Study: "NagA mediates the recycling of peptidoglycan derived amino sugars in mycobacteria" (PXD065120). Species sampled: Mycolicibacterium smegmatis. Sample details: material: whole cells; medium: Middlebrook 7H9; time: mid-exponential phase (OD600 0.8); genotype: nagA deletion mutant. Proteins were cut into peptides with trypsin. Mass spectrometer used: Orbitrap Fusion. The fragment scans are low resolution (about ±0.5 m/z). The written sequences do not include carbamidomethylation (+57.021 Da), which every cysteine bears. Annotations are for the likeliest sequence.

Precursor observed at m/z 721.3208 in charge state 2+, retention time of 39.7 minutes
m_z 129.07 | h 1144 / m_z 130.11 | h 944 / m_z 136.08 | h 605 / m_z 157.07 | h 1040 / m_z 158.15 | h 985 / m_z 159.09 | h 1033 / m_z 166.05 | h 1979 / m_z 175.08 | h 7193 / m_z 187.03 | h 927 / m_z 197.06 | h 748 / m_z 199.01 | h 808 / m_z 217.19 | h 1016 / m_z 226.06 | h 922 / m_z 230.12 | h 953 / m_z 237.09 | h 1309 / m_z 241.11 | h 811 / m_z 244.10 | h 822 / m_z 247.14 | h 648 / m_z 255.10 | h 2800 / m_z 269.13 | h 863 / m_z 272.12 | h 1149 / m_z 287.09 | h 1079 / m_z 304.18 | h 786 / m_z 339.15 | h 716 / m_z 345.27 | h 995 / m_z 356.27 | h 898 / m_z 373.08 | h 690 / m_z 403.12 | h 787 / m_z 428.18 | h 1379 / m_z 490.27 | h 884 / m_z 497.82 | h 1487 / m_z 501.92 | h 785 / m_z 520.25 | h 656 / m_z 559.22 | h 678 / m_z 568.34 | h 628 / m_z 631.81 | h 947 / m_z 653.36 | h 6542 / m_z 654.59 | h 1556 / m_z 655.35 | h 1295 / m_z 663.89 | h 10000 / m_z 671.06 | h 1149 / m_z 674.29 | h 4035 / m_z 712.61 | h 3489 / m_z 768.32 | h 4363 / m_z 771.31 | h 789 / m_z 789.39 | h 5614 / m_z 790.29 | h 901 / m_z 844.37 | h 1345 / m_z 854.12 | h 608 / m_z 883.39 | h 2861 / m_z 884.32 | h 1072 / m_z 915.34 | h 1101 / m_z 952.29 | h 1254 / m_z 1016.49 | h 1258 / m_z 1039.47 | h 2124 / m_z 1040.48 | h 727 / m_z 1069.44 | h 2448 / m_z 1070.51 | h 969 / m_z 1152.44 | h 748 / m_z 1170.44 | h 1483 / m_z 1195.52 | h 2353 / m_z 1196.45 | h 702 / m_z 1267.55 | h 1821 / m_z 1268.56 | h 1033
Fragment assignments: 175.08 [y(1) +R]; 304.18 [y(2) +E]; 403.12 [y(3) +V]; 490.27 [y(4) +S]; 653.36 [y(5) +Y]; 768.32 [y(6) +D]; 883.39 [y(7) +D]; 1069.44 [y(8) +W]; 1170.44 [y(9) +T]; 663.89 [y(10)²⁺ +R]; 272.12 [b(2) +DR]; 373.08 [b(3) +T]; 559.22 [b(4) +W]; 674.29 [b(5) +D]; 789.39 [b(6) +D]; 952.29 [b(7) +Y]; 1039.47 [b(8) +S]; 520.25 [b(8)²⁺]; 1267.55 [b(10) +VE]; 157.07 [y(1)-H2O]; 287.09 [y(2)-NH3]; 1152.44 [y(9)-H2O]; 255.10 [b(2)-NH3]; 356.27 [b(3)-NH3]; 771.31 [b(6)-H2O]; 244.10 [a(2)]; 345.27 [a(3)]; 712.61 [prec-H2O²⁺]; 136.08 [imm(Y)]; 159.09 [imm(W)]; 790.29 [b(6) iso1]; 884.32 [y(7) iso1]; 1040.48 [b(8) iso1]; 1070.51 [y(8) iso1]; 1268.56 [b(10) iso1]
Best hit: DRTWDDYSVER 99%
Chemical formula: C61H88N18O23; Calculated mass: 1440.6270 Da; Precursor error: +0.1 ppm; Backbone bonds with an ion: 10 of 10; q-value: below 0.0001; Protein match: DNA protection during starvation protein (dps, A0R692); Position in protein: 89-99; Taxon: Mycolicibacterium smegmatis; Observed mass: 1440.627 Da; Stretches of unproven order: none